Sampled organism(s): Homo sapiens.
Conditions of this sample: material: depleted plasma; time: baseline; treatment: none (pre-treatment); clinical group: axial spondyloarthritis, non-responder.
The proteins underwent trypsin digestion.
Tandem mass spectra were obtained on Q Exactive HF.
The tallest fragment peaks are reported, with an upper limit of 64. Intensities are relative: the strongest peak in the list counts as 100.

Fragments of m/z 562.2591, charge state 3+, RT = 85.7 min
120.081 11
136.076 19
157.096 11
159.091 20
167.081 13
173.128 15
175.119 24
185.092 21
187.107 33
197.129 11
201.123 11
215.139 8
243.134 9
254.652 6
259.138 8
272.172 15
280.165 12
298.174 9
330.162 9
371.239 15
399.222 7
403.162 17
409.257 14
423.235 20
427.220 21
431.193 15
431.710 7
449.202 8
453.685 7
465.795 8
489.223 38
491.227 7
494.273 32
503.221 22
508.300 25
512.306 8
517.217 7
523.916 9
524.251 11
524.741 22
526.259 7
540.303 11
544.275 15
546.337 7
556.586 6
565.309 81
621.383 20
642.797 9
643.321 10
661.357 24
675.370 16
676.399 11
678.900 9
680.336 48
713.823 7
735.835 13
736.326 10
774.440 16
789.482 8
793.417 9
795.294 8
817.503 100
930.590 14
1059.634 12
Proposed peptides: {"DVWGIEGPIDAAFTR, carrying a calcium ion in place of two protons (+37.947 Da) at an undetermined site": "very likely"}
Taxon: Homo sapiens
Marked peaks: imm F (120.08) | imm W (159.09) | y1 (175.12) | a2 (187.11) | y2-NH3 (259.14) | y3 (423.24) | y4 (494.27) | y14+++ (523.92) | y14+++ isotope (524.25) | precursor-NH3+++ (556.59) | y5 (565.31) | y12++ (642.80) | y6 (680.34) | y13++ (735.84) | y7 (793.42) | b7 (795.29)